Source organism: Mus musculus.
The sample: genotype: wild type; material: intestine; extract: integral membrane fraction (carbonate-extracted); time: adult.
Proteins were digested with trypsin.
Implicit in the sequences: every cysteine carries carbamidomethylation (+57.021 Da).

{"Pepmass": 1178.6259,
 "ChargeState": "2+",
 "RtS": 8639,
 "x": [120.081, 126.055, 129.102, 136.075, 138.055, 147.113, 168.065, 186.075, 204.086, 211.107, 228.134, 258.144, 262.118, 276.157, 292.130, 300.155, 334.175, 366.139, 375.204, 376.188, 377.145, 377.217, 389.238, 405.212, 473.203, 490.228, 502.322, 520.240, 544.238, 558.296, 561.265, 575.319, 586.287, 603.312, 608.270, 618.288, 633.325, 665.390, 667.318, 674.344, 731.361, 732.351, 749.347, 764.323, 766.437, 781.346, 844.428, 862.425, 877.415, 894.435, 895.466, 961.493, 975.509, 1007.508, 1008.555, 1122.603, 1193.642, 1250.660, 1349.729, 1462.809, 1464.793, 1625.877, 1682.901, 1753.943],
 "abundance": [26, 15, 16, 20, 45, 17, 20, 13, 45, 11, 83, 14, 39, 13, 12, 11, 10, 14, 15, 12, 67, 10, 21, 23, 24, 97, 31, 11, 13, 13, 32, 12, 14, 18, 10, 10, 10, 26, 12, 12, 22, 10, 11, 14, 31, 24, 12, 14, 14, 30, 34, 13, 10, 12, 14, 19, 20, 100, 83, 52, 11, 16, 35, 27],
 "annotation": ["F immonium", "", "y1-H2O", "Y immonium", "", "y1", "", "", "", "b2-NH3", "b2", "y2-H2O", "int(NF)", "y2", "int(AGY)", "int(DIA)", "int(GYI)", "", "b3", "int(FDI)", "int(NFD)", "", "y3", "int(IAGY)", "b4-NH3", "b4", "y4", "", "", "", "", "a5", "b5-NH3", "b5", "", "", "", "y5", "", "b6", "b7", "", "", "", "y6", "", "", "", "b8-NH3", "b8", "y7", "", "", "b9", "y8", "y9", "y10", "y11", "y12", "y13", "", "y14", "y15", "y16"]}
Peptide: INFDIAGYIVGANIETYLLEK
Chance of being right: 99%
Also possible: none
Molecular formula: C110H170N24O33; Calculated monoisotopic mass: 2355.2362 Da; Precursor mass error: +0.4 ppm; Share of listed intensity explained: 75%; Protein match: Myosin-14 (Myh14, Q6URW6); Taxon: Mus musculus